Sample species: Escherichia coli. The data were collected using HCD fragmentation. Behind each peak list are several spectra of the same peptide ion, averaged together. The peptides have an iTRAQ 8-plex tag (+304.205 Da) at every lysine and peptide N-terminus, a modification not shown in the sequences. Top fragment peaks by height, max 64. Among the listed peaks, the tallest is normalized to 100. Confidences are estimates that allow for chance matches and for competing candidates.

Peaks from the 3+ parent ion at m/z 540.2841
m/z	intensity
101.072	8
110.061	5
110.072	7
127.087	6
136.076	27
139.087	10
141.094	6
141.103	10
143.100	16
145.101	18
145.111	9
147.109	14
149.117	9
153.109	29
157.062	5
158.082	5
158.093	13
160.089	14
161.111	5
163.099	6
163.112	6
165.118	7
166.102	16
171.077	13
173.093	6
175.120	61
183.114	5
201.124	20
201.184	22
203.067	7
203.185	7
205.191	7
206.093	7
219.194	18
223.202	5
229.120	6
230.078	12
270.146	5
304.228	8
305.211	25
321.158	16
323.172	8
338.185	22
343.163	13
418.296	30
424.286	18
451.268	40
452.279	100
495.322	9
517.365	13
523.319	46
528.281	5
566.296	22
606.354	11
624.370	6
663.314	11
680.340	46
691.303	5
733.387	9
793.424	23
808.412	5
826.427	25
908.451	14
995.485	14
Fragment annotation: y1 +R = 175.120; y2 +Y = 338.185; y3 +L = 451.268; y4 +D = 566.296; y5 +N = 680.340; y6 +L = 793.424; y7 +D = 908.451; y8 +S = 995.485; b1 +F = 452.279; b2 +A = 523.319; b3 +T = 624.370; b5 +SD = 826.427; y1-NH3 = 158.093; y2-NH3 = 321.158; y5-NH3 = 663.314; b3-H2O = 606.354; b5-H2O = 808.412; a1 = 424.286; a2 = 495.322; internal AT-CO = 145.101; internal AT = 173.093; internal DL-CO = 201.124; internal SD = 203.067; internal DL = 229.120; internal ND = 230.078; internal DLN = 343.163; imm Y = 136.076; cleaved tag = 305.211
Putative peptide: FATSDLNDLYR
ID confidence: 99%
Molecular formula: C65[13C]7H111N18[15N]O23; Calculated mass: 1617.8305 Da; Bond coverage: 10 of 10; Source protein: DNA-directed RNA polymerase subunit beta' (rpoC, P0A8T7); Position in protein: 260-270; Order taken from the database: none